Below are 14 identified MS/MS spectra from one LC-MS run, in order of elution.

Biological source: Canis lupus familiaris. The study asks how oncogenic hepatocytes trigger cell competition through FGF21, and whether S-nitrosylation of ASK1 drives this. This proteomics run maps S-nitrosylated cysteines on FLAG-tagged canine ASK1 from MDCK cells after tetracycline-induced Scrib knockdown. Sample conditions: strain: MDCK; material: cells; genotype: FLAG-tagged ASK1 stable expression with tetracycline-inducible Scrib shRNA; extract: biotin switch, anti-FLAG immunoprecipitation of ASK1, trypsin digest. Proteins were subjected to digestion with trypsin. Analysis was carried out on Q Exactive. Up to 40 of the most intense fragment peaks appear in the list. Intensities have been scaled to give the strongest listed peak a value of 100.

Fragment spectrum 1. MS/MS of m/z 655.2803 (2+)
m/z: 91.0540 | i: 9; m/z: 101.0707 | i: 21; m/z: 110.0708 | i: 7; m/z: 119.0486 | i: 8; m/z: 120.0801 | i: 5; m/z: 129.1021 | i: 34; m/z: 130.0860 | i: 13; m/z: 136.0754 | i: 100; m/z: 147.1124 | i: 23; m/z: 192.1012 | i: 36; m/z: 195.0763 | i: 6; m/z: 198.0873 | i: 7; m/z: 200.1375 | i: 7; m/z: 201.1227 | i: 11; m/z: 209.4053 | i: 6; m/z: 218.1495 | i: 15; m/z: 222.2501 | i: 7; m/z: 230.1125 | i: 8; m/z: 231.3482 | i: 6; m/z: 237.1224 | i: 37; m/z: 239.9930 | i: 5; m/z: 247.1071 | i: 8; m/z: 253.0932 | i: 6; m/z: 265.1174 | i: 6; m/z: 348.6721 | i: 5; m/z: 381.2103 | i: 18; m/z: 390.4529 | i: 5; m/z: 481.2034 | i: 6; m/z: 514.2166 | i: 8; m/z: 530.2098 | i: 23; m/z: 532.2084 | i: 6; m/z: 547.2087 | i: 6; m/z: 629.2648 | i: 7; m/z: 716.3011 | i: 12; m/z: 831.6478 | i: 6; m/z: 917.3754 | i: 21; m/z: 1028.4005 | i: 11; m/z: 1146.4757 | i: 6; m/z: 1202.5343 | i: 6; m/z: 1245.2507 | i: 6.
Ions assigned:
101.0707,imm(Q)
129.1021,y1-H2O
130.0860,y1-NH3
136.0754,imm(Y)
147.1124,y1
200.1375,y2-H2O
201.1227,y2-NH3
218.1495,y2
230.1125,TQ internal
237.1224,a2
247.1071,b2-H2O
265.1174,b2
381.2103,y3
514.2166,y9-H2O++
530.2098,y4
629.2648,y5
716.3011,y6
917.3754,y8
1028.4005,y9-NH3
1146.4757,y10
Ranked matches: {"YTQSNSVC[+45.9877]YAK": "fairly confident"}

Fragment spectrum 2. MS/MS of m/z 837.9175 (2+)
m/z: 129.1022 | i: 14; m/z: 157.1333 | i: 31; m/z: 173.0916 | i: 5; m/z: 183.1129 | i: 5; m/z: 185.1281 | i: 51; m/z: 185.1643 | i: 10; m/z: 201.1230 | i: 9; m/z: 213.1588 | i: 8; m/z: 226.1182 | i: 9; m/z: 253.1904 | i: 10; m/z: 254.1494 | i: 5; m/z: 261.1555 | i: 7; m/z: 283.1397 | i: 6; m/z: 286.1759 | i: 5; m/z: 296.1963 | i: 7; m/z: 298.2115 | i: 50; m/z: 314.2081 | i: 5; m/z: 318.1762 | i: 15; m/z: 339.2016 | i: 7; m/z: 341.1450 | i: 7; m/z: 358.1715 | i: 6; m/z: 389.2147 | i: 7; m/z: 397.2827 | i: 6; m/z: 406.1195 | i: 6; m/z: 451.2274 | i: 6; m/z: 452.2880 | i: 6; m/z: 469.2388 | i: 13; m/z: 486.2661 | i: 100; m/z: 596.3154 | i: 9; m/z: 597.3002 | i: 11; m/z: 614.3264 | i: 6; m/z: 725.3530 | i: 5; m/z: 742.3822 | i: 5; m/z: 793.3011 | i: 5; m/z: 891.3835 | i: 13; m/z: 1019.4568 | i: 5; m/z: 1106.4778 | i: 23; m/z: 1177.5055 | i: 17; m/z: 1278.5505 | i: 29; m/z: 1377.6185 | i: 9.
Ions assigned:
129.1022,y1-H2O
157.1333,a2
173.0916,TA internal
183.1129,VT-H2O internal
185.1281,b2
185.1643,LV-CO internal
201.1230,VT internal
213.1588,LV internal
226.1182,QP internal
261.1555,y2
296.1963,LVT-H2O internal
298.2115,b3
314.2081,LVT internal
318.1762,y3
389.2147,y4
397.2827,b4
406.1195,QC[+45.9877]Q internal
469.2388,y5-NH3
486.2661,y5
597.3002,y6-NH3
614.3264,y6
725.3530,y7-NH3
742.3822,y7
891.3835,y8
1106.4778,y10
1177.5055,y11
1278.5505,y12
1377.6185,y13
Ranked matches: {"ALLVTASQC[+45.9877]QQPAGNK": "fairly confident"}

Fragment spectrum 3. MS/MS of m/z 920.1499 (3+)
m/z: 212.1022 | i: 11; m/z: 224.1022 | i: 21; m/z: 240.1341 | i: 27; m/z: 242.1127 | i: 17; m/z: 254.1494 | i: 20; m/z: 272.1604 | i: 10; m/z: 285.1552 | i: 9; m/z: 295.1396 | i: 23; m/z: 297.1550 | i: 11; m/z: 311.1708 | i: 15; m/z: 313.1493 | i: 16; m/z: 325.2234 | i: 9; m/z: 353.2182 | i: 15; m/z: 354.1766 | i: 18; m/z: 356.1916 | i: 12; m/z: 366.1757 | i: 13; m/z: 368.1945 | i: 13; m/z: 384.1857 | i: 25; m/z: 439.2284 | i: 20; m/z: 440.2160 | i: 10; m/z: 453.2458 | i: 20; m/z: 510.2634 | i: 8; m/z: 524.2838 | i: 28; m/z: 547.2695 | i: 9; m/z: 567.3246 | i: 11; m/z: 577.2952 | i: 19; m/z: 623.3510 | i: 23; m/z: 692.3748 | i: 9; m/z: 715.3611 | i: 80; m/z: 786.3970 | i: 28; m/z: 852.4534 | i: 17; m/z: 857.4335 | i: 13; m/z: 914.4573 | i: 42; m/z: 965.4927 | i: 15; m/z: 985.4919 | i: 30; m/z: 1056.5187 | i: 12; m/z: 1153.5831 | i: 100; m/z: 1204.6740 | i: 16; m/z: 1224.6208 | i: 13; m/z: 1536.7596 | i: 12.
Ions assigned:
224.1022,PGS-H2O internal
240.1341,AAP internal
242.1127,PGS internal
254.1494,b3-H2O
272.1604,b3
285.1552,GGAV internal
297.1550,AAPG internal
311.1708,AAPA internal
313.1493,APGS internal
353.2182,b4-H2O
354.1766,PAGGA internal
368.1945,PAAGA internal
384.1857,PGSAA internal
439.2284,PAAGAA internal
440.2160,PAAAE internal
453.2458,PAGGAV internal
547.2695,y5
577.2952,y13++
715.3611,y7
786.3970,y8
857.4335,y9
914.4573,y10
985.4919,y11
1153.5831,y13
1204.6740,b15-H2O
1224.6208,y14
1536.7596,y18
Ranked matches: {"LASVPAGGAVAVSAAPGSAAPAAGAAPAAAEEK": "fairly confident"}

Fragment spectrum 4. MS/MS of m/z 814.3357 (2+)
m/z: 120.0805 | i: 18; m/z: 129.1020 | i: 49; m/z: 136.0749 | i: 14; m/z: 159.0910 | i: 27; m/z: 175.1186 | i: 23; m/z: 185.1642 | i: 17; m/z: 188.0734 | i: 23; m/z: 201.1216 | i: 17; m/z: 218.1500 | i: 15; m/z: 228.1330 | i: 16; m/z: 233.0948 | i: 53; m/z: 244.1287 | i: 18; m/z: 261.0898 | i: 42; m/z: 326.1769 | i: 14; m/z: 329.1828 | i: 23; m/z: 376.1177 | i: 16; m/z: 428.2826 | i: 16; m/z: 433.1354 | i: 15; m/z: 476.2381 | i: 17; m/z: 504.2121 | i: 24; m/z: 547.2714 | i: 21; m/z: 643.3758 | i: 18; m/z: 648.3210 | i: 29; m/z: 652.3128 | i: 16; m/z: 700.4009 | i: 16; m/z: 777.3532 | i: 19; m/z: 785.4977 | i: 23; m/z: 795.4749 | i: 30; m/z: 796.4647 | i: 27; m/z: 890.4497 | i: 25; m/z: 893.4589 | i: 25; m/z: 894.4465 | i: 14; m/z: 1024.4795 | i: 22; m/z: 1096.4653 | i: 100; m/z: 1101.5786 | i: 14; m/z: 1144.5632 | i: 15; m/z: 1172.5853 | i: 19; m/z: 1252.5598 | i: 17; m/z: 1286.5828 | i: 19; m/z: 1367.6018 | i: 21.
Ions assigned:
129.1020,y1-H2O
201.1216,y2-NH3
218.1500,y2
233.0948,a2
261.0898,b2
329.1828,y3-H2O
376.1177,b3
433.1354,b4
476.2381,y4
547.2714,y5
648.3210,y6
777.3532,y7
890.4497,y8
1096.4653,y10
1252.5598,y12
1367.6018,y13
Ranked matches: {"MEDGVGC[+45.9877]LETAEEAK": "fairly confident"}

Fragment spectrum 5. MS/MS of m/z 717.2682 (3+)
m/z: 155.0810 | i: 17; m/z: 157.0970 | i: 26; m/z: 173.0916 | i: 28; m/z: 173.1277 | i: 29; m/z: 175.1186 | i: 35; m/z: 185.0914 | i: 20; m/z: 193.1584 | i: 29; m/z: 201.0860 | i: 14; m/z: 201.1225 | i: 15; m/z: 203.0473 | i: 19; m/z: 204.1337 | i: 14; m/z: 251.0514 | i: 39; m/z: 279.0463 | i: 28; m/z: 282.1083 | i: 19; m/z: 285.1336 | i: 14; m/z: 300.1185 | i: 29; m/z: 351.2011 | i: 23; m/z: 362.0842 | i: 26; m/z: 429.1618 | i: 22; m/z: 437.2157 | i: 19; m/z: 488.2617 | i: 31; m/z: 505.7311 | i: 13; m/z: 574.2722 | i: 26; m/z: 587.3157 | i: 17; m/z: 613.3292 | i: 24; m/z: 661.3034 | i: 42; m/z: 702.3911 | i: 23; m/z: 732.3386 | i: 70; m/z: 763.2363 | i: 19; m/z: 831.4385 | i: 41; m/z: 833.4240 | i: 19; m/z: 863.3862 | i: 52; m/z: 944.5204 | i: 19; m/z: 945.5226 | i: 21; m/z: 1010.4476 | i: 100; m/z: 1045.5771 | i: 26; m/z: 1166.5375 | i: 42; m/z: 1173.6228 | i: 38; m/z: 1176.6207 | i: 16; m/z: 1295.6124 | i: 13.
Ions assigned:
157.0970,GV internal
175.1186,y1
185.0914,PS internal
251.0514,a2
279.0463,b2
282.1083,PSD-H2O internal
285.1336,HF internal
300.1185,PSD internal
429.1618,PSDE internal
437.2157,y3
505.7311,y8++
574.2722,y4
661.3034,y5
732.3386,y6
863.3862,y7
1010.4476,y8
1166.5375,y10
Ranked matches: {"EC[+45.9877]PSDEC[+45.9877]GAGVFMASHFDR": "fairly confident"}

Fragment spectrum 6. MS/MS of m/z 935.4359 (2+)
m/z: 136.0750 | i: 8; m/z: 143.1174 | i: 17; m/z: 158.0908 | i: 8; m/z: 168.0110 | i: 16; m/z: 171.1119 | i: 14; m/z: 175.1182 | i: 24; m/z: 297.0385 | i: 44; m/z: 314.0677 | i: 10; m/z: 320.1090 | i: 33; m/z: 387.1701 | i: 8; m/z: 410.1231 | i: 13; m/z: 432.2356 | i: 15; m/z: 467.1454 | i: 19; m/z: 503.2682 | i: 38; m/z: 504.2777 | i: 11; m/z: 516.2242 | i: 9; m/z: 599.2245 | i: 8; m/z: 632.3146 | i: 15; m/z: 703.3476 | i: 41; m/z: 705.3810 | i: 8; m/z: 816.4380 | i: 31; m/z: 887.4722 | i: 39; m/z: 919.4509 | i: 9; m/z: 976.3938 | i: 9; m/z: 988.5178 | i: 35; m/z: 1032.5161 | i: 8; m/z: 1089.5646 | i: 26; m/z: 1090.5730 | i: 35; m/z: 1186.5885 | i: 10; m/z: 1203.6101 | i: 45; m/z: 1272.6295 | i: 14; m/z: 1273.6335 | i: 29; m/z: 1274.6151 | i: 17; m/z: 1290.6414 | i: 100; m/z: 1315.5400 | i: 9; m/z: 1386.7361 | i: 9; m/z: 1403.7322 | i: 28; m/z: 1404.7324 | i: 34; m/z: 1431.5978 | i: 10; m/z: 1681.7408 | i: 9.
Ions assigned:
143.1174,a2
158.0908,y1-NH3
171.1119,b2
175.1182,y1
297.0385,C[+45.9877]M[+15.9949] internal
320.1090,b3
410.1231,C[+45.9877]M[+15.9949]L internal
432.2356,y3
467.1454,b4
503.2682,y4
632.3146,y5
703.3476,y6
816.4380,y7
887.4722,y8
988.5178,y9
1089.5646,y10
1090.5730,y10 iso1
1186.5885,y11-NH3
1203.6101,y11
1272.6295,y12-H2O
1290.6414,y12
1403.7322,y13
1404.7324,y13 iso1
1681.7408,y15-H2O
Ranked matches: {"AVC[+45.9877]M[+15.9949]LSNTTAIAEAWAR": "fairly confident"}

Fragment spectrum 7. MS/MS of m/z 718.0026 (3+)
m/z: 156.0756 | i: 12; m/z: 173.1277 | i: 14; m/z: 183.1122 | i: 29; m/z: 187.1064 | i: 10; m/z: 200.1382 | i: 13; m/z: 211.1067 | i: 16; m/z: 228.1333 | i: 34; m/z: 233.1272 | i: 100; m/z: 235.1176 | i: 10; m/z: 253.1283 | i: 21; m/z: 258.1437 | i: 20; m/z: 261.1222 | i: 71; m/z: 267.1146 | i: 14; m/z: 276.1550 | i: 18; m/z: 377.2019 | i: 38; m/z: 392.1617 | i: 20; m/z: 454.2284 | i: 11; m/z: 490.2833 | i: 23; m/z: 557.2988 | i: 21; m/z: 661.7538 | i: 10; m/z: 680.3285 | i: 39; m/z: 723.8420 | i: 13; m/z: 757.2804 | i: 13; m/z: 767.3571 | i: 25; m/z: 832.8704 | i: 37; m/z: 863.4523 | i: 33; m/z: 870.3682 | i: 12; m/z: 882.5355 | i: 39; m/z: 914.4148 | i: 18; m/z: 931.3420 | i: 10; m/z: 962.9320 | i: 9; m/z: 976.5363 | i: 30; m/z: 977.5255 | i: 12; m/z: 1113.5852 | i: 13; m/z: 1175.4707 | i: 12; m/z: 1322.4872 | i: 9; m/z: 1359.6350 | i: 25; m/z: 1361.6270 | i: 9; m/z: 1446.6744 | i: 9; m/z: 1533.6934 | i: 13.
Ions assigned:
200.1382,a2
211.1067,b2-NH3
228.1333,b2
233.1272,PY-CO internal
258.1437,y2-H2O
261.1222,PY internal
276.1550,y2
377.2019,y3
392.1617,PYM internal
490.2833,y4
557.2988,y9++
680.3285,y11++
723.8420,y12++
757.2804,PC[+45.9877]HIEM internal
767.3571,y13++
832.8704,y14++
863.4523,y7
914.4148,y15++
962.9320,y16++
976.5363,y8
1113.5852,y9
1359.6350,y11
1446.6744,y12
1533.6934,y13
Ranked matches: {"INPYMSSPC[+45.9877]HIEMILTEK": "fairly confident"}

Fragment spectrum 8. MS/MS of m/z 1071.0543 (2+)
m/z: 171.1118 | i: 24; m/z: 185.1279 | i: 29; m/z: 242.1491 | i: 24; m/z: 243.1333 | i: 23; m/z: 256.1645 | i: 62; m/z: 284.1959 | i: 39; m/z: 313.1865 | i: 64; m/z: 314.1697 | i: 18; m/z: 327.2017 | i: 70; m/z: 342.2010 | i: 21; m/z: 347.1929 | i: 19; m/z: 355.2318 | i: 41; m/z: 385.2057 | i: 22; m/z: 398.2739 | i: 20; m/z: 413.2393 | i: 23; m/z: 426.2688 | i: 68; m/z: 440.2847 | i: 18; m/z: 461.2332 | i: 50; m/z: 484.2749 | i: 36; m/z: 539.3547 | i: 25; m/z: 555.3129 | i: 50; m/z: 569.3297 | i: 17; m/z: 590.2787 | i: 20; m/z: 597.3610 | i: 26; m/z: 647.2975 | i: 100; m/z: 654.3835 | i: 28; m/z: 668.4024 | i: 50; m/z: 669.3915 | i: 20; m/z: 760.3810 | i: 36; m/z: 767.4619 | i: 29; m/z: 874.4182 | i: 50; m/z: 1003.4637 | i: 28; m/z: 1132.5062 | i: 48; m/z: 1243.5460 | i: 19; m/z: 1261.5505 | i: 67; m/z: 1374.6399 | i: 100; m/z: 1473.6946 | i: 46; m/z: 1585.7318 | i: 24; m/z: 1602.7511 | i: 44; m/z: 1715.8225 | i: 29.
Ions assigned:
171.1118,b2
185.1279,AI internal
243.1333,LE internal
256.1645,AIA internal
284.1959,b3
314.1697,ALE internal
327.2017,AIAA internal
342.2010,LEV internal
347.1929,y3
355.2318,b4
385.2057,AALE internal
398.2739,a5
413.2393,ALEV internal
426.2688,b5
461.2332,y4
539.3547,b6
590.2787,y5
647.2975,y6
668.4024,b7
760.3810,y7
767.4619,b8
874.4182,y8
1003.4637,y9
1132.5062,y10
1243.5460,y11-H2O
1261.5505,y11
1374.6399,y12
1473.6946,y13
1585.7318,y14-NH3
1602.7511,y14
1715.8225,y15
Ranked matches: {"VAIAALEVLEEENLGENAEK": "confident"}

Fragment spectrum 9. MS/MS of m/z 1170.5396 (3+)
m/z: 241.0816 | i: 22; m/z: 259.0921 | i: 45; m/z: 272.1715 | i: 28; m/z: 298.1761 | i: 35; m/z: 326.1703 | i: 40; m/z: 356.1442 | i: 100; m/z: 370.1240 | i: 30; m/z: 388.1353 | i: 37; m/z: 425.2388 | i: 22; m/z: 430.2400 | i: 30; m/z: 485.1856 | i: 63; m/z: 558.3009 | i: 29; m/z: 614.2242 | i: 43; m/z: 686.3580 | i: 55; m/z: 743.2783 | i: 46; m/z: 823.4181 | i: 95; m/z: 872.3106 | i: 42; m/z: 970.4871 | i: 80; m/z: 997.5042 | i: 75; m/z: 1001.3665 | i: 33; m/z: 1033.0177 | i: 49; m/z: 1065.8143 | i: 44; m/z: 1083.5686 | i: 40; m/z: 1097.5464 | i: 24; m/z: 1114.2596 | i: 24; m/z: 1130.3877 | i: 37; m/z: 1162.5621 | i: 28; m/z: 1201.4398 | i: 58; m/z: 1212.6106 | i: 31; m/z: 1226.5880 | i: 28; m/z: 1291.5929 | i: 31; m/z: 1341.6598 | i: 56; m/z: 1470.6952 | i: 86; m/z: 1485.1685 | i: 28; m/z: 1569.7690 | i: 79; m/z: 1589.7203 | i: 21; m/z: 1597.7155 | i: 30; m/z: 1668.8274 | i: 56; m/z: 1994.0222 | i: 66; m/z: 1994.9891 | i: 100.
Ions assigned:
241.0816,EE-H2O internal
259.0921,EE internal
272.1715,y2
298.1761,b3-H2O
326.1703,PEV internal
356.1442,PEE internal
370.1240,EEE-H2O internal
388.1353,EEE internal
425.2388,PEVV internal
430.2400,y4
485.1856,PEEE internal
558.3009,y5
686.3580,y6
743.2783,PEEEEE internal
823.4181,y7
970.4871,y8
997.5042,y17++
1033.0177,y18++
1083.5686,y9
1097.5464,y19++
1212.6106,y10
1226.5880,y21++
1341.6598,y11
1470.6952,y12
1569.7690,y13
1597.7155,y27++
1668.8274,y14
1994.0222,y17
Ranked matches: {"TTIPEEEEEEEEAPEVVVEEELFHQQGTPR": "confident"}

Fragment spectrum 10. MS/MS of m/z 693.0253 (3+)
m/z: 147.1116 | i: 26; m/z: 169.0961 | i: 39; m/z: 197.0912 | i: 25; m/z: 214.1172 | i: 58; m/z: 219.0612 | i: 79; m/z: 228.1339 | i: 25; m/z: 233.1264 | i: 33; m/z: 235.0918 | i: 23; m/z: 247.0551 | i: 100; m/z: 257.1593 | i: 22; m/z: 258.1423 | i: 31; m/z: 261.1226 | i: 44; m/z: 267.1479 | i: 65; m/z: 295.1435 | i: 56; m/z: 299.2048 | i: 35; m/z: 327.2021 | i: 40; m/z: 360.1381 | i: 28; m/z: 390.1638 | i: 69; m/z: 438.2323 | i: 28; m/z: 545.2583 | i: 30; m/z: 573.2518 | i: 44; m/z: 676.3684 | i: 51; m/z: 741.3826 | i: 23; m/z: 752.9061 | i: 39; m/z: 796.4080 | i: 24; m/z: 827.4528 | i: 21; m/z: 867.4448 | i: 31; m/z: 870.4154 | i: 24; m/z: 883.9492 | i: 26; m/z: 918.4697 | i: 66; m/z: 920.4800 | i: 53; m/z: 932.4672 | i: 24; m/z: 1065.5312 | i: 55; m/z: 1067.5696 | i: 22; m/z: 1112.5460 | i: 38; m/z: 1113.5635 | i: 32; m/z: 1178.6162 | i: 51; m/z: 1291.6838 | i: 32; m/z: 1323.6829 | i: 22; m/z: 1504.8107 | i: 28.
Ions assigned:
147.1116,y1
197.0912,b2-NH3
214.1172,b2
228.1339,IGG internal
257.1593,y2-H2O
258.1423,y2-NH3
327.2021,IGGV internal
360.1381,PC[+45.9877]I internal
438.2323,y3
545.2583,a5
573.2518,b5
752.9061,y13++
883.9492,y15++
918.4697,y7
932.4672,y16++
1065.5312,y8
1178.6162,y9
1291.6838,y10
1504.8107,y13
Ranked matches: {"VNPC[+45.9877]IGGVILFHETLYQK": "fairly confident"}

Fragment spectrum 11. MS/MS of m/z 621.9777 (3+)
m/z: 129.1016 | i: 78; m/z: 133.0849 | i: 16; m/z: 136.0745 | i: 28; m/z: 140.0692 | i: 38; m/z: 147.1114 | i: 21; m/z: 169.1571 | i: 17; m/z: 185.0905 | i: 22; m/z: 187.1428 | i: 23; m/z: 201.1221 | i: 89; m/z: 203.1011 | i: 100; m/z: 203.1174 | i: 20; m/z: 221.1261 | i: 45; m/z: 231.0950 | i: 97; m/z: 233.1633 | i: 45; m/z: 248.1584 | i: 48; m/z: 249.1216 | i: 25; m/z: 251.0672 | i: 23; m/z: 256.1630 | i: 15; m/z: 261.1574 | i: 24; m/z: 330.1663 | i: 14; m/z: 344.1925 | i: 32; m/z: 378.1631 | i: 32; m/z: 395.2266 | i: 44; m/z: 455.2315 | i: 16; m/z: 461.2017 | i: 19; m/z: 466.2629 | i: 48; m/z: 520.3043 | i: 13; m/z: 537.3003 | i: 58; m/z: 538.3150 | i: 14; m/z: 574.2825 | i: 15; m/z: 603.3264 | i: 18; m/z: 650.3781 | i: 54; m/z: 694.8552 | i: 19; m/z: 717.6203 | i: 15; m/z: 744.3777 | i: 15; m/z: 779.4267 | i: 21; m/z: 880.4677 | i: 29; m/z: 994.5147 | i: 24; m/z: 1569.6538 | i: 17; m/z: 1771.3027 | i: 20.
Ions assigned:
129.1016,y1-H2O
147.1114,y1
203.1011,a2
221.1261,TF-CO internal
231.0950,b2
233.1633,FL-CO internal
248.1584,y2
249.1216,TF internal
256.1630,LAA internal
261.1574,FL internal
378.1631,b3
395.2266,y3
466.2629,y4
537.3003,y5
574.2825,b5-H2O
650.3781,y6
779.4267,y7
880.4677,y8
994.5147,y9
Ranked matches: {"TEFLTFMNTELAAFTK": "confident"}

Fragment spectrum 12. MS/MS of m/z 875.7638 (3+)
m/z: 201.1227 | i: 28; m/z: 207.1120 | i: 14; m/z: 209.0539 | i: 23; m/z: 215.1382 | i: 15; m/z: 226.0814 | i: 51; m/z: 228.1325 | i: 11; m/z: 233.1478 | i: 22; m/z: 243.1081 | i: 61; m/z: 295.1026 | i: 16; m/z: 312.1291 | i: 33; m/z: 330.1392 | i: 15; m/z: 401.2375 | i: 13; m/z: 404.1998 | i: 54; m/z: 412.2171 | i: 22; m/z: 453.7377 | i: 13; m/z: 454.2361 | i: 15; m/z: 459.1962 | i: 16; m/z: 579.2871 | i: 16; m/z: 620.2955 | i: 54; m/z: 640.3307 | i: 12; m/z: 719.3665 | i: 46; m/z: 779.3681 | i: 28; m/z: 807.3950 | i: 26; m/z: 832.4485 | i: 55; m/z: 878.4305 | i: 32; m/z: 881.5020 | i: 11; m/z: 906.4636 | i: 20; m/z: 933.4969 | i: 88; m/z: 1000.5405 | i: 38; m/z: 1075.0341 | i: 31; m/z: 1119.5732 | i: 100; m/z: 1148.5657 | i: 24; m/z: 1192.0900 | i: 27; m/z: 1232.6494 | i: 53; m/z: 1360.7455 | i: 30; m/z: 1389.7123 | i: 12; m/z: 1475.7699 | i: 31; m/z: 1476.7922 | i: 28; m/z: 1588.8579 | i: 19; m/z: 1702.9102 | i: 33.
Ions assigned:
201.1227,TV internal
215.1382,TL internal
226.0814,b2-NH3
228.1325,NL internal
243.1081,b2
312.1291,b3-H2O
330.1392,b3
401.2375,TLVS internal
412.2171,PTVN internal
459.1962,b4-H2O
620.2955,y5
640.3307,PTVNLD internal
719.3665,y6
832.4485,y7
933.4969,y8
1000.5405,y17++
1075.0341,y18++
1119.5732,y9
1148.5657,y19++
1192.0900,y20++
1232.6494,y10
1360.7455,y11
1475.7699,y12
1588.8579,y13
1702.9102,y14
Ranked matches: {"NQSFC[+45.9877]PTVNLDKLWTLVSEQTR": "fairly confident"}

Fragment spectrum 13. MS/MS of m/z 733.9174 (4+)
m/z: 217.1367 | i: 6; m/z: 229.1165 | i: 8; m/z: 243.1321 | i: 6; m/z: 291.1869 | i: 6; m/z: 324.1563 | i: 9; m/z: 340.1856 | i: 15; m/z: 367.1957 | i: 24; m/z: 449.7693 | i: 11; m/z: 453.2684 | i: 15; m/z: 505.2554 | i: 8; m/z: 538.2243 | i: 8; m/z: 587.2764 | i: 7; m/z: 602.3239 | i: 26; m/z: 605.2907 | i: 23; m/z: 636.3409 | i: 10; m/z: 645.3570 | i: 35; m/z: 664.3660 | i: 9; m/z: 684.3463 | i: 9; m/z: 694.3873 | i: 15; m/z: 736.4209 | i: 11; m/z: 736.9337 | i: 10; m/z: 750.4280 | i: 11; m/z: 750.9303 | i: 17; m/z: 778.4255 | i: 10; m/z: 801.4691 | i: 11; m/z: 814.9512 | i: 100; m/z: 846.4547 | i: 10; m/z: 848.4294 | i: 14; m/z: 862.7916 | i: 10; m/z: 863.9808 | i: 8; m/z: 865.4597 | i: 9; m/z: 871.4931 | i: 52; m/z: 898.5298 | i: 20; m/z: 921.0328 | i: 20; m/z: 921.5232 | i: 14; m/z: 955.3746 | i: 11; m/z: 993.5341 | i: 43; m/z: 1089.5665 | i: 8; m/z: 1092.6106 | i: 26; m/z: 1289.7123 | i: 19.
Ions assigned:
243.1321,IE internal
340.1856,PIE internal
367.1957,y6++
453.2684,PIEL internal
587.2764,PALC[+45.9877]R internal
636.3409,y5
645.3570,b12++
750.4280,b14++
750.9303,b14++ iso1
814.9512,b15++
846.4547,y7
871.4931,b16++
921.0328,b17++
993.5341,y8
1092.6106,y9
1289.7123,b12
Ranked matches: {"KAQLVVIAHDVDPIELVVFLPALC[+45.9877]RK": "fairly confident"}

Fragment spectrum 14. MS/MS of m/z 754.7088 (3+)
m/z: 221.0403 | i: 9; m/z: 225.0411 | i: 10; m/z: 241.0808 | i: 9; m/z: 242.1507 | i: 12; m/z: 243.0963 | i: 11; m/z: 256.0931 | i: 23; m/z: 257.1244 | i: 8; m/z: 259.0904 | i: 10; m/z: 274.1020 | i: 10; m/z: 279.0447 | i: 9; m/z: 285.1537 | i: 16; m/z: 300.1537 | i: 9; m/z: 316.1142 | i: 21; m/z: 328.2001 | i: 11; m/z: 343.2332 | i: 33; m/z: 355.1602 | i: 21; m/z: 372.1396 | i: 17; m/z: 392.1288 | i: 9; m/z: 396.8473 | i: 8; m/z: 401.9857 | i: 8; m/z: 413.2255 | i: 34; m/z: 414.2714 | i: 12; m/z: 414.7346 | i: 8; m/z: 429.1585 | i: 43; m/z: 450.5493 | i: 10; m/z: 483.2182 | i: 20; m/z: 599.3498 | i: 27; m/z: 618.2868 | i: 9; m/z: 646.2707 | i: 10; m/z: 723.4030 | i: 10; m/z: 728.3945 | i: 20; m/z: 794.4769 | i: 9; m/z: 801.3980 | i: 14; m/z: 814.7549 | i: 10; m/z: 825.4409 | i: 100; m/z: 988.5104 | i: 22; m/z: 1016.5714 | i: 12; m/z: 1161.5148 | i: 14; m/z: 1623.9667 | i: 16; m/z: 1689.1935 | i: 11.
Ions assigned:
256.0931,b3-H2O
257.1244,GQA internal
274.1020,b3
279.0447,C[+45.9877]E internal
285.1537,ING internal
343.2332,y3
355.1602,b4-H2O
392.1288,LC[+45.9877]E internal
413.2255,y8++
414.2714,y4
483.2182,PEGQA internal
599.3498,y6
728.3945,y7
825.4409,y8
988.5104,y9
1161.5148,b11
Ranked matches: {"DGTVLC[+45.9877]ELINGLYPEGQAPVK": "fairly confident"}